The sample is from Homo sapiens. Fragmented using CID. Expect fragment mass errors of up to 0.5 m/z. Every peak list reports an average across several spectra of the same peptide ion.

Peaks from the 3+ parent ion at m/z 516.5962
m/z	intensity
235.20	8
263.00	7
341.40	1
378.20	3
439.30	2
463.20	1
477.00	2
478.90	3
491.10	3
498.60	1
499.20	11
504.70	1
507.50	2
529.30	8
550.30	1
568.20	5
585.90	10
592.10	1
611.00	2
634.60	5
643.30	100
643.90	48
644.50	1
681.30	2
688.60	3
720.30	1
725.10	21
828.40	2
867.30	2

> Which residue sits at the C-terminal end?
Glycine, written G.

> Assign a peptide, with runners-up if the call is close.
  VYDLTKFLEEHPG, high

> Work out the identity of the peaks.
235.20: a2
263.00: b2
378.20: b3
439.30: y4
478.90: y8²⁺
529.30: y9²⁺
568.20: y5
585.90: y10²⁺
611.00: b10-H2O²⁺
643.30: y11²⁺
681.30: y6
688.60: b11²⁺
725.10: y12²⁺
828.40: y7